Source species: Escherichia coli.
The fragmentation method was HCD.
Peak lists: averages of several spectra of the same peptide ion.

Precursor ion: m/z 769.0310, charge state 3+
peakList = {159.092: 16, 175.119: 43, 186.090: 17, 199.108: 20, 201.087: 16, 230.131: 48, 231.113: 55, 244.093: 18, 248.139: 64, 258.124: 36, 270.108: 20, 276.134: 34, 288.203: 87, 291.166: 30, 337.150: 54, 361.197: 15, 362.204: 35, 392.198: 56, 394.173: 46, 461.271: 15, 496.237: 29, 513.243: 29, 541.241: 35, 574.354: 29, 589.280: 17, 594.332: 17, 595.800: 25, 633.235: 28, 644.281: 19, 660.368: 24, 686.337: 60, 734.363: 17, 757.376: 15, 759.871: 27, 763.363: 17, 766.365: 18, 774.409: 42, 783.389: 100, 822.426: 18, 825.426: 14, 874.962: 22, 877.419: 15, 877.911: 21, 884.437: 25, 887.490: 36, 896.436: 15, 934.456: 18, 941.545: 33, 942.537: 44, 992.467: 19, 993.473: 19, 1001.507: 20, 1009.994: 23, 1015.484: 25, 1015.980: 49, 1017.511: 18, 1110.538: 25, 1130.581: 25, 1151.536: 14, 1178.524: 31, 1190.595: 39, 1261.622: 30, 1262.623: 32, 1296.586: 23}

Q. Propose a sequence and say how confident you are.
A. {"QFYIWRDGEPETPPNNWR": 0.99}

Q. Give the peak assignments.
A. 783.39 (y6); 248.14 (a2); 686.34 (y5); 392.20 (y6++); 1015.98 (y16++ isotope); 175.12 (y1); 258.12 (b2-H2O); 276.13 (b2); 1178.52 (b9-NH3); 496.24 (b7-H2O++); 1110.54 (y9); 884.44 (y7); 1015.48 (y16++); 1296.59 (y11); 877.91 (y14++ isotope); 993.47 (b7-NH3 isotope); 992.47 (b7-NH3); 766.37 (y6-NH3); 589.28 (y4); 763.36 (parent-NH3+++); 159.09 (immonium W); 361.20 (y2); 877.42 (y14++)

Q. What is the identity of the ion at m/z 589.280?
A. Assignment for m/z 589.280: y4, i.e. the last 4 residues (NNWR), charge 1+.

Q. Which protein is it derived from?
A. Trehalose-6-phosphate hydrolase (treC, P28904), residues 125 to 142.